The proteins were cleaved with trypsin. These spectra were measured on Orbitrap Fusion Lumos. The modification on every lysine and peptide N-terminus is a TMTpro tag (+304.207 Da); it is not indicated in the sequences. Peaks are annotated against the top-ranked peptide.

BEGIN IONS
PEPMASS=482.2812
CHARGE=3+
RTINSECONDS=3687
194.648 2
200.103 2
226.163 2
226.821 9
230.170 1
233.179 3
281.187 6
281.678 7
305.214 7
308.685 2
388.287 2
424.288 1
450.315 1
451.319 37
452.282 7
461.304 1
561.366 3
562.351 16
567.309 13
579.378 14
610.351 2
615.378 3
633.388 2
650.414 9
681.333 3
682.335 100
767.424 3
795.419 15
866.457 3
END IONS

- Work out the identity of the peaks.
  200.103,AQ internal
226.163,y1++
281.678,y2-NH3++
305.214,cleaved tag
424.288,a1
451.319,y1
452.282,b1
561.366,y2-H2O
562.351,y2-NH3
567.309,b2
579.378,y2
633.388,y3-NH3
650.414,y3
682.335,b3
767.424,a4
795.419,b4
866.457,b5

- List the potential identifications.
  FDDIAQK
Estimated probability: 98%